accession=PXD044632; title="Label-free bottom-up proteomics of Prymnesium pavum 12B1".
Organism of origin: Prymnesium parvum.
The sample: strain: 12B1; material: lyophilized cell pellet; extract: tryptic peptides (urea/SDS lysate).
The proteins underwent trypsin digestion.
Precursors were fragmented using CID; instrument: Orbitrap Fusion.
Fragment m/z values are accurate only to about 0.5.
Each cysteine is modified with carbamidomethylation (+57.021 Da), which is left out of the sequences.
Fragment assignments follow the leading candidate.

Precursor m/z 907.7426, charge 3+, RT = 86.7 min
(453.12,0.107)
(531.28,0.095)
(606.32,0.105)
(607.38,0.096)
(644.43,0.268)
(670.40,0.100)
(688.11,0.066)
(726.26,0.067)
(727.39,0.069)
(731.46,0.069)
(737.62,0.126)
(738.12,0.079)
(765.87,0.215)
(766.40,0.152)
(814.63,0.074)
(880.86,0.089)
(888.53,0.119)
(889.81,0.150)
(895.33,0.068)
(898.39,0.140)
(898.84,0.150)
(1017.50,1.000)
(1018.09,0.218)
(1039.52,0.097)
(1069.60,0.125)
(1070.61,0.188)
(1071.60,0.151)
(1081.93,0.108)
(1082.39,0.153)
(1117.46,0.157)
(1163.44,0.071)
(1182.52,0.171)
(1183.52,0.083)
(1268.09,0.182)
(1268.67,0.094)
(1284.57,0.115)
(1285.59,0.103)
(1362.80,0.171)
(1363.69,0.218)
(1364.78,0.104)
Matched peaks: y18²⁺ at 1017.50; y6 at 644.43; y23²⁺ at 1268.09; y21²⁺ at 1182.52; y20²⁺ at 1117.46; y19²⁺ at 1082.39; b16²⁺ at 889.81; b7-H2O at 670.40; b19²⁺ at 1039.52; y5 at 531.28; y7-NH3 at 726.26; b7 at 688.11
Likeliest peptide: SVGDEAEPSEETFHFDSNVITPGTR (confidence 90%)
Mods: none
Chemical formula: C116H173N31O45
Mass error: -5.2 ppm
Share of listed intensity explained: 42%
Cleavages seen: 8 of 24
Organism: Prymnesium parvum